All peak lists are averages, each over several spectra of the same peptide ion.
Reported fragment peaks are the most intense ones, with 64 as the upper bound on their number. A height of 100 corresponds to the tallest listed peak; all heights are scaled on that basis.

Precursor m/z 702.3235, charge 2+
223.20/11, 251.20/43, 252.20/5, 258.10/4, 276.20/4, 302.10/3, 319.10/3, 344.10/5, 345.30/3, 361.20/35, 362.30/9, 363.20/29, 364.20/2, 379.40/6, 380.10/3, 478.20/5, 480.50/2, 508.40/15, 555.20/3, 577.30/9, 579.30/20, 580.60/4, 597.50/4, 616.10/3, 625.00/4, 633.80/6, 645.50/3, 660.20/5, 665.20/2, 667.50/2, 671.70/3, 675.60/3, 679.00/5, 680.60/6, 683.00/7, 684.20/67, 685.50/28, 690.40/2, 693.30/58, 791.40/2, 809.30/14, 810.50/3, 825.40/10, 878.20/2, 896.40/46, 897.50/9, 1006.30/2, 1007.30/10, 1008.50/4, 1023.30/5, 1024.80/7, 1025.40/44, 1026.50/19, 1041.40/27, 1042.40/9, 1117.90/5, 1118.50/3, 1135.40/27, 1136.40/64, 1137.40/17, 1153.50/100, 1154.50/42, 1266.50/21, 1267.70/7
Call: HLQESTETDTSR
Match confidence: very strong
Modified residues: none
Elemental formula: C55H90N18O25
Protein's organism: Schizosaccharomyces pombe
Peak annotations:
223.20/11 <a2>, 251.20/43 <b2>, 252.20/5 <unknown>, 258.10/4 <unknown>, 276.20/4 <unknown>, 302.10/3 <unknown>, 319.10/3 <unknown>, 344.10/5 <unknown>, 345.30/3 <unknown>, 361.20/35 <b3-H2O>, 362.30/9 <b3-H2O isotope>, 363.20/29 <y3>, 364.20/2 <y3 isotope>, 379.40/6 <unknown>, 380.10/3 <unknown>, 478.20/5 <y4>, 480.50/2 <unknown>, 508.40/15 <b4>, 555.20/3 <unknown>, 577.30/9 <b5-H2O>, 579.30/20 <y5>, 580.60/4 <unknown>, 597.50/4 <unknown>, 616.10/3 <unknown>, 625.00/4 <unknown>, 633.80/6 <y11 2+>, 645.50/3 <unknown>, 660.20/5 <unknown>, 665.20/2 <unknown>, 667.50/2 <unknown>, 671.70/3 <unknown>, 675.60/3 <unknown>, 679.00/5 <unknown>, 680.60/6 <unknown>, 683.00/7 <unknown>, 684.20/67 <unknown>, 685.50/28 <unknown>, 690.40/2 <y6-H2O>, 693.30/58 <parent-H2O 2+>, 791.40/2 <y7-H2O>, 809.30/14 <y7>, 810.50/3 <unknown>, 825.40/10 <b7>, 878.20/2 <unknown>, 896.40/46 <y8>, 897.50/9 <y8 isotope>, 1006.30/2 <unknown>, 1007.30/10 <unknown>, 1008.50/4 <unknown>, 1023.30/5 <unknown>, 1024.80/7 <unknown>, 1025.40/44 <y9>, 1026.50/19 <y9 isotope>, 1041.40/27 <b9>, 1042.40/9 <b9 isotope>, 1117.90/5 <unknown>, 1118.50/3 <unknown>, 1135.40/27 <y10-H2O>, 1136.40/64 <unknown>, 1137.40/17 <unknown>, 1153.50/100 <y10>, 1154.50/42 <y10 isotope>, 1266.50/21 <y11>, 1267.70/7 <y11 isotope>

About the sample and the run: Derived from Schizosaccharomyces pombe. The fragmentation method was CID. The fragment scans are low resolution (about ±0.5 m/z).